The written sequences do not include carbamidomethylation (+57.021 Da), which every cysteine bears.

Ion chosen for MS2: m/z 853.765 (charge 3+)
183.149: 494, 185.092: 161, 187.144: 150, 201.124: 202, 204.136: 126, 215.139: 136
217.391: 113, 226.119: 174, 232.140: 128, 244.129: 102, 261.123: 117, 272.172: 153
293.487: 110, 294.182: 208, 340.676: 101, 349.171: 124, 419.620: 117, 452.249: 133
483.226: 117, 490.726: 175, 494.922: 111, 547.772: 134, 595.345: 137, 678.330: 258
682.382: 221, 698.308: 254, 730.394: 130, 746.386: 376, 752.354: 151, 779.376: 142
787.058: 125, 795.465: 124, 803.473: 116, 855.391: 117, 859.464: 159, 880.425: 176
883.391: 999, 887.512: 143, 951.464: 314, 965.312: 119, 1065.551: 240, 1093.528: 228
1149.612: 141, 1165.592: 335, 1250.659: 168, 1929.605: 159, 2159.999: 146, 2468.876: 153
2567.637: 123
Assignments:
m/z 349.171: y_3 +KDS
m/z 678.330: y_6 +TLD
m/z 779.376: y_7 +T
m/z 880.425: y_8 +T
m/z 951.464: y_9 +A
m/z 1165.592: y_11 +TL
m/z 698.308: b_6
m/z 883.391: b_8 +GQ
m/z 490.726: b_9++ +P
m/z 1093.528: b_10 +I
m/z 855.391: a_8
Candidates:
* MQMHGIGQPITTVTLATTTLDKDS (confidence 0.90)
Modified residues: none; Formula: C108H183N29O38S2; Monoisotopic mass: 2558.2720 Da; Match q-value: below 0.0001; Measured neutral mass: 2558.273 Da; Order not fixed by the main ion series: M1-I6, G7-Q8, T11-V13, T14-L15, T19-D21, K22-S24

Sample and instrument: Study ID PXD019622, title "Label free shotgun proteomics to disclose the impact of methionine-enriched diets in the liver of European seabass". The biological material was derived from Dicentrarchus labrax. Cleavage enzyme: trypsin. Instrument: Q Exactive.